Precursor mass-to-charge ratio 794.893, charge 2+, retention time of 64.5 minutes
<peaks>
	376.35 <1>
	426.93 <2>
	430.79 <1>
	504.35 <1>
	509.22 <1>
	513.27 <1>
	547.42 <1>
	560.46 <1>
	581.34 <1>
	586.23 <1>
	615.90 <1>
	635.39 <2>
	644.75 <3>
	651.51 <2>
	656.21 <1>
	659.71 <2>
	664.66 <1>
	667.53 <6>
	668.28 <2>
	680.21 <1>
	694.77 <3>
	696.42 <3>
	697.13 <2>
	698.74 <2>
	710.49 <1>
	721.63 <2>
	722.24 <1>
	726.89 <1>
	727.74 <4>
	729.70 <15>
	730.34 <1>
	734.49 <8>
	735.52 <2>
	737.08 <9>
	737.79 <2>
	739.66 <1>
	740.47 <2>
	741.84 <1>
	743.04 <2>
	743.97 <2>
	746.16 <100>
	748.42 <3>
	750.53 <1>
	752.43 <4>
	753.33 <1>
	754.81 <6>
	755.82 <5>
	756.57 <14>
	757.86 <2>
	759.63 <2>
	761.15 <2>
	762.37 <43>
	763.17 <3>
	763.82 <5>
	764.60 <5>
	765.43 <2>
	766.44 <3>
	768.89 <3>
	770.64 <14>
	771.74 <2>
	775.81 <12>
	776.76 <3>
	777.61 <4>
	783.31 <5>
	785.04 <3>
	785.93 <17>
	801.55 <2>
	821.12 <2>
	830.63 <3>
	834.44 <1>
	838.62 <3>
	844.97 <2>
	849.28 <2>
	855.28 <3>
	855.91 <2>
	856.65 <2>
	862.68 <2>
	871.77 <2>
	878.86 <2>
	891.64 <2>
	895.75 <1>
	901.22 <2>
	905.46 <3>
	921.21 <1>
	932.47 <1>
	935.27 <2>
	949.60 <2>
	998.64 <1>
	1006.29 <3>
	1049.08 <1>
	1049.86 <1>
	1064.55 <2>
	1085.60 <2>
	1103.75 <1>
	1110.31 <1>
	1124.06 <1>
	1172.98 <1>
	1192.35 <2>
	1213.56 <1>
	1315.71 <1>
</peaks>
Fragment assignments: 746.16 precursor-H3PO4++ | 785.93 precursor-H2O++ | 734.49 y4+ | 855.28 b5+ | 740.47 b4+ | 735.52 y4+ isotope
Peptide call: [+229.1629]-S[+79.9663]QNTDMVQK[+229.1629]
Est. probability: 0.85
Runners-up: [+229.1629]-SQNT[+79.9663]DMVQK[+229.1629] (confidence 0.05)
The site of the modification is ambiguous.
PTMs: a TMT 6/10/11-plex tag on the N-terminus, phosphorylation on S1 and a TMT 6/10/11-plex tag on K9; Elemental formula: C57[13C]8H112N15[15N]2O24PS; Calculated monoisotopic mass: 1587.7734 Da; Matched intensity: 31%; Backbone bonds with an ion: 2 of 8; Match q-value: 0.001; Residues whose order the peaks leave open: S1-T4, M6-K9

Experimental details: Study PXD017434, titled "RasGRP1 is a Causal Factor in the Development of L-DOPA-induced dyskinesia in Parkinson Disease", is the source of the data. This one is from Mus musculus. The study asks how striatal RasGRP1 contributes to L-DOPA-induced dyskinesia in a 6-hydroxydopamine lesioned mouse model of Parkinson disease. Striatum from wild type and RasGRP1 knockout mice treated with L-DOPA was analysed by TMT-labelled phosphoproteomics, with both genotypes multiplexed in each plex. The sample: material: striatum; treatment: L-DOPA; extract: phosphopeptide enrichment (Fe-NTA). Digestion was done with trypsin. Acquisition: CID on Orbitrap Fusion. MS2 resolution: low (0.5 m/z tolerance).